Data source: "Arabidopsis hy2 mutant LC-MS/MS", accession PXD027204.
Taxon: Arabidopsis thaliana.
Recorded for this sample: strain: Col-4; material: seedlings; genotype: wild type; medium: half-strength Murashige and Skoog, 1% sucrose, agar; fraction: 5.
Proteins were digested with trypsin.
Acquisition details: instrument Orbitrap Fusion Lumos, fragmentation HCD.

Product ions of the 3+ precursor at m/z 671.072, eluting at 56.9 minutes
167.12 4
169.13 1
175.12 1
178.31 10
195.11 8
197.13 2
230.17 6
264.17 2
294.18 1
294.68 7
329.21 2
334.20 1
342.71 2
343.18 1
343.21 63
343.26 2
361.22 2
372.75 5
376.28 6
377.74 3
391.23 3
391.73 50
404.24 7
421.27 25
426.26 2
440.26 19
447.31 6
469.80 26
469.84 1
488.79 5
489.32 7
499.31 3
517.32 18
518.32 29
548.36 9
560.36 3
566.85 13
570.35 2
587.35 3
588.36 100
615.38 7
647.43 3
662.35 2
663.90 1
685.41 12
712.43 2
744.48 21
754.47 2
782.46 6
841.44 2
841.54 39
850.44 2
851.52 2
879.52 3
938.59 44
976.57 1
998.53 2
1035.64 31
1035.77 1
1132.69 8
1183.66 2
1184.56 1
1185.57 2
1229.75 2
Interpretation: [TMT6plex]-SSIAPPPPPPPPVTAK[TMT6plex] (0.99)
Mods: a TMT 6/10/11-plex tag on the N-terminus and a TMT 6/10/11-plex tag on K16 | Elemental formula: C89[13C]8H157N19[15N]2O24 | Theoretical neutral mass: 2010.1919 Da | Explained intensity: 71% | Measured neutral mass: 2010.194 Da | Stretches of unproven order: S1-S2
Interpreted peaks:
| m/z | ion |
|---|---|
| 167.12 | internal PP-CO |
| 169.13 | internal PV-CO |
| 195.11 | internal PP |
| 197.13 | internal PV |
| 230.17 | tag ion |
| 294.18 | internal PPV |
| 372.75 | y5++ |
| 376.28 | y1 |
| 391.23 | internal PPPV |
| 404.24 | b2 |
| 421.27 | y6++ |
| 447.31 | y2 |
| 469.80 | y7++ |
| 489.32 | a3 |
| 499.31 | b3-H2O |
| 517.32 | b3 |
| 518.32 | y8++ |
| 548.36 | y3 |
| 560.36 | a4 |
| 566.85 | y9++ |
| 570.35 | b4-H2O |
| 588.36 | b4 |
| 615.38 | y10++ |
| 647.43 | y4 |
| 663.90 | y11++ |
| 685.41 | b5 |
| 712.43 | y12++ |
| 744.48 | y5 |
| 754.47 | a6 |
| 782.46 | b6 |
| 841.54 | y6 |
| 851.52 | a7 |
| 879.52 | b7 |
| 938.59 | y7 |
| 976.57 | b8 |
| 1035.64 | y8 |
| 1132.69 | y9 |
| 1229.75 | y10 |